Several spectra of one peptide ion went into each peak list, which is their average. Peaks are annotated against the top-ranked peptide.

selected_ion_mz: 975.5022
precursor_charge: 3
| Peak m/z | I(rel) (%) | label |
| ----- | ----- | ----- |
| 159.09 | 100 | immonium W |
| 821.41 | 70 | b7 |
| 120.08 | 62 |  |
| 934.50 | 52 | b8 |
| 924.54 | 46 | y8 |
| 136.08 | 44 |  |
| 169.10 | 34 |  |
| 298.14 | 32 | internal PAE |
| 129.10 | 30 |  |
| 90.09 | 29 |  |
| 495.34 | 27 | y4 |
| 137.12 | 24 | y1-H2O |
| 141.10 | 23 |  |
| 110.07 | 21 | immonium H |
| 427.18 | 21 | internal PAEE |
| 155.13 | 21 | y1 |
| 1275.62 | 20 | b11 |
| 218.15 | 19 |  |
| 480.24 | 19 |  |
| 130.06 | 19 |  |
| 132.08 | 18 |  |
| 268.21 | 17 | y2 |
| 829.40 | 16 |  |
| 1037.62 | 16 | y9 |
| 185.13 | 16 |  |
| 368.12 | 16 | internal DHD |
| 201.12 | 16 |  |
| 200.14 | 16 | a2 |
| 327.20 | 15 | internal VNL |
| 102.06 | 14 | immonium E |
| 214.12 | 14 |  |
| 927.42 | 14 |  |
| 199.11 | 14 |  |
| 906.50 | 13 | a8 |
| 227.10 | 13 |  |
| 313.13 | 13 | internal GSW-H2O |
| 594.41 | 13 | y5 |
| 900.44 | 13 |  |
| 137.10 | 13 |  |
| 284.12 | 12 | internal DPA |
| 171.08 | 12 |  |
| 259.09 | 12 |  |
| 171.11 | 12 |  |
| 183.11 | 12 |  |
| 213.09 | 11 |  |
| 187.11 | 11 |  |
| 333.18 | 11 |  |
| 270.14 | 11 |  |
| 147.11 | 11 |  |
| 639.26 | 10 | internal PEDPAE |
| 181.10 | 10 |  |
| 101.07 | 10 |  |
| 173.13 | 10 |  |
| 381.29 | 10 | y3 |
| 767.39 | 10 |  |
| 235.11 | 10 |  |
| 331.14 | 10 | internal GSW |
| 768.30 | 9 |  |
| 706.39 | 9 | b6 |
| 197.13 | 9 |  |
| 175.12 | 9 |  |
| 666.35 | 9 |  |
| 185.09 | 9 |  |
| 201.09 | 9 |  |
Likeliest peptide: INILDHDIPEDPAEEWLGSWVNLLK[Label:13C(6)15N(2)]
Estimated confidence: 0.90
Theoretical neutral mass: 2923.4847 Da
Explained intensity: 50%
Cleavages seen: 11 of 24
From protein: Protein MioC (mioC, P03817)
Position in protein: 123-147
Taxon: Escherichia coli
Residues the ladder does not order: I1-H6, P9-D11, P12-W16, G18-W20

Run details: The sample originates from Escherichia coli. Note that fragmentation was by HCD.